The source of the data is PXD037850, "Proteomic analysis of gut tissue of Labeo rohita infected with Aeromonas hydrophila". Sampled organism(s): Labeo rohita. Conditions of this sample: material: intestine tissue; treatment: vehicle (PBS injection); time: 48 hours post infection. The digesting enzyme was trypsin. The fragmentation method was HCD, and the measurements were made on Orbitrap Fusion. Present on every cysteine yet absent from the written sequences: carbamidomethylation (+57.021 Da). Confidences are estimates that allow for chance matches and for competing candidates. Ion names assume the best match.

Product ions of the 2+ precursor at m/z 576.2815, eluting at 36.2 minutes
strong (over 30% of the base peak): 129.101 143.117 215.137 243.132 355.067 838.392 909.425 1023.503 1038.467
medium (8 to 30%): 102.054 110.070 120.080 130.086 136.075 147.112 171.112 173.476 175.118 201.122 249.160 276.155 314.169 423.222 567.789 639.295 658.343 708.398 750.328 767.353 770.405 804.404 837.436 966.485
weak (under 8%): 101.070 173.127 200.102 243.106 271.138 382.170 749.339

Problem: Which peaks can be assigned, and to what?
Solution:
147.112 → y1 +K
276.155 → y2 +E
423.222 → y3 +F
639.295 → y5 +SE
767.353 → y6 +Q
838.392 → y7 +A
909.425 → y8 +A
1038.467 → y9 +E
243.132 → b2 +IE
314.169 → b3 +A
129.101 → y1-H2O
130.086 → y1-NH3
749.339 → y6-H2O
750.328 → y6-NH3
215.137 → a2
200.102 → internal-AQ
271.138 → internal-AAQ
101.070 → immonium Q
102.054 → immonium E
120.080 → immonium F

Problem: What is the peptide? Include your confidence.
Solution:
* IEAAQSEFEK (confidence 0.99)